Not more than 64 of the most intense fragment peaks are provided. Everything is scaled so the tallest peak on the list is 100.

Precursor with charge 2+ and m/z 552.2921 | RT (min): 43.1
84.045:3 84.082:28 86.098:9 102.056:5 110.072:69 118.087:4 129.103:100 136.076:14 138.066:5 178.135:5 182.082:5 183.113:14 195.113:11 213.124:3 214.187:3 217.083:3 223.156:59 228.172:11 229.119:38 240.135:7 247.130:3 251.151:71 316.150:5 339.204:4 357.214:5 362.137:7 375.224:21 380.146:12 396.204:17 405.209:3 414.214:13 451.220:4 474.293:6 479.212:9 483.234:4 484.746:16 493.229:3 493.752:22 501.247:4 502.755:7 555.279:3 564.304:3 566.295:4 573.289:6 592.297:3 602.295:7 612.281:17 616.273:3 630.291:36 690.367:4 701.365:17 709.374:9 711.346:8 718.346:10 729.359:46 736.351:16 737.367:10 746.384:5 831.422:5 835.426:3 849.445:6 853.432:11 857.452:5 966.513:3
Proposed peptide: HLYSEVKEV [almost certain, 99%]
Modified residues: none | Formula: C50H78N12O16 | Theoretical neutral mass: 1102.5659 Da | Cleavages seen: 8 of 8 | Precursor neutral mass: 1102.570 Da | Order not shown by the fragments: none
Labelled peaks:
| m/z | ion |
|---|---|
| 118.09 | y1 |
| 247.13 | y2 |
| 375.22 | y3 |
| 474.29 | y4 |
| 690.37 | y6 |
| 853.43 | y7 |
| 966.51 | y8 |
| 251.15 | b2 |
| 414.21 | b3 |
| 501.25 | b4 |
| 630.29 | b5 |
| 729.36 | b6 |
| 857.45 | b7 |
| 493.75 | b8 2+ |
| 229.12 | y2-H2O |
| 357.21 | y3-H2O |
| 835.43 | y7-H2O |
| 396.20 | b3-H2O |
| 483.23 | b4-H2O |
| 612.28 | b5-H2O |
| 711.35 | b6-H2O |
| 484.75 | b8-H2O 2+ |
| 223.16 | a2 |
| 602.30 | a5 |
| 701.37 | a6 |
| 217.08 | internal-SE |
| 228.17 | internal-VK |
| 316.15 | internal-SEV |
| 362.14 | internal-YSE-H2O |
| 380.15 | internal-YSE |
| 479.21 | internal-YSEV |
| 493.23 | internal-LYSE |
| 84.05 | imm E-H2O |
| 84.08 | imm K-NH3 |
| 86.10 | imm L/I |
| 102.06 | imm E |
| 110.07 | imm H |
| 136.08 | imm Y |

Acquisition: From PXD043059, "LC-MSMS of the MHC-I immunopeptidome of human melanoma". This one is from Homo sapiens. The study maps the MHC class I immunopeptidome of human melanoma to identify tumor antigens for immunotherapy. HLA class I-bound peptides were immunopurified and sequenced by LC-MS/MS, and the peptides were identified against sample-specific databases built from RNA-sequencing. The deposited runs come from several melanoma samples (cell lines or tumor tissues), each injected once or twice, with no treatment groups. Sample details: extract: MHC class I immunoprecipitated peptides. Proteolytic digestion was not part of the sample preparation. Instrument = orbitrap.